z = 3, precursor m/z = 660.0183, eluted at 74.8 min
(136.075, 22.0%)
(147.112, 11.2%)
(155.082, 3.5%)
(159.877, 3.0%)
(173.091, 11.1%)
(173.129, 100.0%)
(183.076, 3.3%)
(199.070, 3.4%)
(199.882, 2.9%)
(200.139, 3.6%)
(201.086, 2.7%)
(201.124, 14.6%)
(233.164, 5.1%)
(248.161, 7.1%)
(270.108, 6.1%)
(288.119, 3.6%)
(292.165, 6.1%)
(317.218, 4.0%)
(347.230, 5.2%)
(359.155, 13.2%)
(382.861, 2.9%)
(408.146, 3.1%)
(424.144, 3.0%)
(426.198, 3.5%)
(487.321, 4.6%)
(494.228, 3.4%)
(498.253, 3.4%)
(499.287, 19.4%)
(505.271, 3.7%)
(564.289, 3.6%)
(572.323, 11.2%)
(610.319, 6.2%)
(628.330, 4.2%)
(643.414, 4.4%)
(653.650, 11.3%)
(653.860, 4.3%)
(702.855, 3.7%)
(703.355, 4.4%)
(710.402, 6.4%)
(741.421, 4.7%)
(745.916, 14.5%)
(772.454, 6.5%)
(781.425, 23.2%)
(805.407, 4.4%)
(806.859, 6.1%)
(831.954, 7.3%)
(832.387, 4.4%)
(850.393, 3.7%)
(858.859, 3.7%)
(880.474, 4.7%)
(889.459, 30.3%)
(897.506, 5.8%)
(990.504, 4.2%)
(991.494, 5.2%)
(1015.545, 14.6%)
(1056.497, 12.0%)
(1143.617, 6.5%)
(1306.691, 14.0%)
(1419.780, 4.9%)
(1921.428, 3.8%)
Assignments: 147.112 = y1, 317.218 = y3, 487.321 = y5, 643.414 = y7, 772.454 = y8, 1015.545 = y10, 1143.617 = y11, 572.323 = y11^2, 1306.691 = y12, 653.860 = y12^2, 1419.780 = y13, 710.402 = y13^2, 745.916 = y14^2, 781.425 = y15^2, 831.954 = y16^2, 889.459 = y17^2, 201.124 = b2, 880.474 = y17-H2O^2, 173.129 = a2, 155.082 = int. TA-H2O, 173.091 = int. TA, 270.108 = int. DTA-H2O, 288.119 = int. DTA, 292.165 = int. YK, 359.155 = int. DTAA, 136.075 = Imm-Y
Candidates: {"SIDTAAIYKNEEGVGIGIK": 0.99}
PTMs: none; Calculated mass: 1977.0419 Da; Mass error: -4.4 ppm; Bonds covered: 13 of 18; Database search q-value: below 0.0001; Protein match: Glyoxal reductase (yvgN, O32210); Position in protein: 47-65; Taxon: Bacillus subtilis; Residues whose order the peaks leave open: S1-I2, N10-E11, G13-V14, G15-I16, G17-I18

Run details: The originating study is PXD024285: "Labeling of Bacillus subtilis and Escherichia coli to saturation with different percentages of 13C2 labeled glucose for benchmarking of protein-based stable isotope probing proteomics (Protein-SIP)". The study's record names Escherichia coli and Bacillus subtilis subsp. subtilis 6051-HGW. Cleaved with trypsin. Fragmentation: HCD; instrument: Q Exactive Plus.